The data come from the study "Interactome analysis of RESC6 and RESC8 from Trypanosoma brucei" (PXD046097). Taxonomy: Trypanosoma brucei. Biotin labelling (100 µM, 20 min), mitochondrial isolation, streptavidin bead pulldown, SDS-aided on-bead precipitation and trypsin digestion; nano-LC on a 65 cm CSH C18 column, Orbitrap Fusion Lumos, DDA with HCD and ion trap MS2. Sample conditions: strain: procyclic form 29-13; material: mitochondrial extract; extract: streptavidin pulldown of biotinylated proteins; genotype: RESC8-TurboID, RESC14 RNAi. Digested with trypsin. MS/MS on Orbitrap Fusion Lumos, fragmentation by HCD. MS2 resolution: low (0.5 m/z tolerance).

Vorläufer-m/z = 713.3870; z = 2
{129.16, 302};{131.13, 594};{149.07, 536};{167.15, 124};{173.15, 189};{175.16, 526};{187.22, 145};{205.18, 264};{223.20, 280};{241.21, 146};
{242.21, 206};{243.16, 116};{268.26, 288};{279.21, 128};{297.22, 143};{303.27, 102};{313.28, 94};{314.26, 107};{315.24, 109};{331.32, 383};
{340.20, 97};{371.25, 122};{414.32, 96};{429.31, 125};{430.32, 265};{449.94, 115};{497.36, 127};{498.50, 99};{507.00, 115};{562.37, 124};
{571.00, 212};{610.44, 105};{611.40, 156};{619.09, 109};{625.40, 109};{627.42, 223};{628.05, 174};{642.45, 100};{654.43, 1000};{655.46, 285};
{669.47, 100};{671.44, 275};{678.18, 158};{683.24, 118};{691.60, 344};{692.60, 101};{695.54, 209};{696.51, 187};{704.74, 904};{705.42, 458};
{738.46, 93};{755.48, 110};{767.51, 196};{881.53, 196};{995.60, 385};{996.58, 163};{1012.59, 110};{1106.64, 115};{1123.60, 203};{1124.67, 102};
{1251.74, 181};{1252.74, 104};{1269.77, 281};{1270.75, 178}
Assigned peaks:
ion	m/z
y5-NH3	654.43
prec-H2O++	704.74
y1	175.16
y8-NH3	995.60
y2	331.32
b3-H2O	268.26
y5-NH3 13C	655.46
y5	671.44
y10++	627.42
y9++	571.00
y9-NH3	1123.60
y7-NH3	881.53
y6-NH3	767.51
b2	173.15
b11	1251.74
y8-NH3 13C	996.58
y11++	678.18
y8++	507.00
y7++	449.94
y8	1012.59
b7	755.48
b6-NH3	625.40
y2-NH3	314.26
b11 13C	1252.74
y9-NH3 13C	1124.67
b6	642.45
b4	414.32
y2-H2O	313.28
b7-NH3	738.46
Proposed peptide: ATLQNNLPNERR, 99%
Modifications: none | Formula: C58H100N22O20 | Precursor mass error: +7.7 ppm | Explained intensity: 51% | Bonds covered: 9 of 11 | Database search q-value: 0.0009 | From protein: Glyceraldehyde-3-phosphate dehydrogenase, glycosomal (P22512) | Position in protein: 314-325 | Precursor neutral mass: 1424.759 Da